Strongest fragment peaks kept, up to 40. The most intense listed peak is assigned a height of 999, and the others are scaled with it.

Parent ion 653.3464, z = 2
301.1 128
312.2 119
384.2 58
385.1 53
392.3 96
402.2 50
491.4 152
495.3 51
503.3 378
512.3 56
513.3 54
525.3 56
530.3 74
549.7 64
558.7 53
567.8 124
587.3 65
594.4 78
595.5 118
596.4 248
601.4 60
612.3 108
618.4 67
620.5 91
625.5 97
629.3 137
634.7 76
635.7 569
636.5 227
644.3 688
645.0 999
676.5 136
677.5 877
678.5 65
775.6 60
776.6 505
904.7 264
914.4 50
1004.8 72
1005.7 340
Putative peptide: NGETQVGEVAK[+8.0142]R[+10.0083]
Chance of being right: 99%
Modifications: a heavy SILAC label on K11 and a heavy SILAC label on R12
Chemical formula: C40[13C]12H90N12[15N]6O20
Precursor mass error: -1.6 ppm
Explained intensity: 60%
Bond coverage: 9 of 11
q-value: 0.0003
Protein: Chaperone protein DnaK (dnaK, A6QHC3)
Position in protein: 44-55
Species: Staphylococcus aureus
Stretches of unproven order: A10-R12
Peak labels: y6 (677.5); prec-H2O^2 (644.3); y7 (776.6); y9^2 (503.3); y9 (1005.7); y8 (904.7); y11^2 (596.4); y4 (491.4); b6 (629.3); b3 (301.1); y10^2 (567.8); b6-NH3 (612.3); y3 (392.3); y5 (620.5); b5 (530.3); y6 M+1 (678.5); a6 (601.4); b4-H2O (384.2); b5-H2O (512.3); b9 (914.4); b4 (402.2)

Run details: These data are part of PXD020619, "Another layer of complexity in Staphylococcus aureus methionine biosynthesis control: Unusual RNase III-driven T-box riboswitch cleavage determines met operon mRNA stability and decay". The origin of the sample is Staphylococcus aureus subsp. aureus str. Newman. Proteolytic enzyme: trypsin. The fragments were produced by CID. The fragment scans are low resolution (about ±0.5 m/z).